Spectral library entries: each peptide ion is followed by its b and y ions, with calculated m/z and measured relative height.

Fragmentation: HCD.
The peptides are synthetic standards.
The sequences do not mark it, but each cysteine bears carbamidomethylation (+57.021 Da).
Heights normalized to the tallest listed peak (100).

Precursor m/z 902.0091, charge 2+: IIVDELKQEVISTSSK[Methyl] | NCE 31
#1 161.13 [5] [y1+]
#2 227.18 [50] [b2+]
#3 335.19 [7] [y3+]
#4 436.24 [7] [y4+]
#5 441.27 [12] [b4+]
#6 523.27 [42] [y5+]
#7 560.81 [5] [y10++]
#8 570.31 [38] [b5+]
#9 584.33 [5] [b10++]
#10 617.36 [6] [y11++]
#11 636.36 [26] [y6+]
#12 681.88 [14] [y12++]
#13 683.40 [6] [b6+]
#14 735.42 [28] [y7+]
#15 739.39 [40] [y13++]
#16 788.93 [84] [y14++]
#17 864.47 [35] [y8+]
#18 939.55 [6] [b8+]
#19 992.53 [100] [y9+]
#20 1068.59 [13] [b9+]
#21 1120.62 [71] [y10+]
#22 1167.66 [6] [b10+]
#23 1233.70 [28] [y11+]
#24 1280.75 [5] [b11+]
#25 1362.75 [5] [y12+]
#26 1477.77 [30] [y13+]
#27 1576.84 [19] [y14+]

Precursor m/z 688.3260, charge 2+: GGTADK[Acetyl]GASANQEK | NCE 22
#1 147.11 [11] [y1+]
#2 216.10 [7] [b3+]
#3 276.16 [13] [y2+]
#4 287.14 [12] [b4+]
#5 402.16 [16] [b5+]
#6 404.21 [9] [y3+]
#7 487.75 [6] [y9++]
#8 518.26 [20] [y4+]
#9 545.26 [10] [y10++]
#10 572.27 [45] [b6+]
#11 580.78 [25] [y11++]
#12 589.29 [20] [y5+]
#13 629.29 [10] [b7+]
#14 631.30 [17] [y12++]
#15 659.82 [2] [y13++]
#16 676.33 [61] [y6+]
#17 700.33 [25] [b8+]
#18 747.36 [23] [y7+]
#19 787.36 [11] [b9+]
#20 804.38 [100] [y8+]
#21 858.40 [6] [b10+]
#22 972.44 [4] [b11+]
#23 974.49 [29] [y9+]
#24 1089.52 [30] [y10+]
#25 1100.50 [7] [b12+]
#26 1160.55 [4] [y11+]
#27 1229.54 [8] [b13+]

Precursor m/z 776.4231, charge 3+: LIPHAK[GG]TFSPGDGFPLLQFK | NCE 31
#1 147.11 [9] [y1+]
#2 227.18 [13] [b2+]
#3 294.18 [12] [y2+]
#4 324.23 [2] [b3+]
#5 373.23 [19] [y6++]
#6 422.24 [9] [y3+]
#7 532.32 [3] [b5+]
#8 535.32 [8] [y4+]
#9 609.83 [54] [y11++]
#10 648.41 [3] [y5+]
#11 653.35 [13] [y12++]
#12 689.86 [4] [b12++]
#13 718.37 [4] [b13++]
#14 745.46 [100] [y6+]
#15 774.46 [2] [b6+]
#16 791.90 [3] [b14++]
#17 840.43 [3] [b15++]
#18 875.51 [3] [b7+]
#19 892.53 [6] [y7+]
#20 898.47 [4] [y15++]
#21 933.99 [3] [y16++]
#22 949.55 [22] [y8+]
#23 1002.52 [6] [y17++]
#24 1051.05 [27] [y18++]
#25 1064.58 [10] [y9+]
#26 1109.61 [13] [b9+]
#27 1121.60 [19] [y10+]
#28 1218.65 [32] [y11+]
#29 1305.68 [4] [y12+]
#30 1582.80 [3] [b14+]